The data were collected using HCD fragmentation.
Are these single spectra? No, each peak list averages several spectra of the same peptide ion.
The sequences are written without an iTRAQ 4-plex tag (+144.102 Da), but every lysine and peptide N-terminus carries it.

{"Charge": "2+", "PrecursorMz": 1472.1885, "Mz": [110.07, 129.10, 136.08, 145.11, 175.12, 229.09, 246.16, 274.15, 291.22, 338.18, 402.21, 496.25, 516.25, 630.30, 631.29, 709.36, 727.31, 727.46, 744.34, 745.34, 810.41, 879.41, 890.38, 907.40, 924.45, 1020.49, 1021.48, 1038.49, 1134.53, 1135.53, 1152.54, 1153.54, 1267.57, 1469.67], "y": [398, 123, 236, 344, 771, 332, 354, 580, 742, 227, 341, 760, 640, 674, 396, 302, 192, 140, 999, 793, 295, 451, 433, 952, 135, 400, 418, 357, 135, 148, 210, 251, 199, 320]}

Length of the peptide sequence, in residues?
24 amino acid residues.

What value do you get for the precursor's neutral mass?
2942.362 Da, obtained as 2 × (m/z − 1.00728).

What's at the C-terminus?
The residue is arginine (R).

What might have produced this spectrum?
EQNNNYLNNNITTNNNNTNVSAYR (0.99)

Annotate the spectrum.
Imm-Y	136.08
tag ion	145.11
y1	175.12
int. NN	229.09
a1	246.16
b1	274.15
y2	338.18
b2	402.21
y4	496.25
b3	516.25
b4	630.30
y6	709.36
b5-NH3	727.31
b5	744.34
b5 13C	745.34
y7	810.41
a6	879.41
b6-NH3	890.38
b6	907.40
y8	924.45
b7	1020.49
b7 13C	1021.48
y9	1038.49
b8	1134.53
y10-NH3	1135.53
y10	1152.54
y10 13C	1153.54

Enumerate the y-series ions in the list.
y1, y2, y4, y6, y7, y8, y9 and y10.

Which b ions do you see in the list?
b1, b2, b3, b4, b5, b6, b7 and b8.

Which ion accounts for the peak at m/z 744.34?
At m/z 744.34: b5, corresponding to the first 5 residues (EQNNN), charge 1+.